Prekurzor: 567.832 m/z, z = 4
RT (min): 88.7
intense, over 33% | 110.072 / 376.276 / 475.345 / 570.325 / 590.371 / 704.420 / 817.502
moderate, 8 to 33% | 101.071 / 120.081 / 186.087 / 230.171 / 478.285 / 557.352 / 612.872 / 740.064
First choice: [TMT6plex]-VVEFIHQGIQIGQDVK[TMT6plex]
Assignment confidence: 90%
PTMs: a TMT 6/10/11-plex tag on the N-terminus and a TMT 6/10/11-plex tag on K16; Formula: C98[13C]8H172N24[15N]2O28; Theoretical neutral mass: 2267.3043 Da; Backbone bonds with an ion: 7 of 15; Species: Danio rerio; Stretches of unproven order: V1-E3, H6-G8, I9-Q13
Assigned peaks:
376.276: y(1) +K[TMT6plex]
475.345: y(2) +V
590.371: y(3) +D
557.352: b(3) +[TMT6plex]-VVE
704.420: b(4) +F
817.502: b(5) +I
570.325: b(8)^2 +HQG
186.087: internal QG
101.071: immonium Q
110.072: immonium H
120.081: immonium F
230.171: tag ion

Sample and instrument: Origin (species): Danio rerio. Recorded for this sample: material: liver; time: 21 days exposure. The digestion used trypsin. The data come from Q Exactive.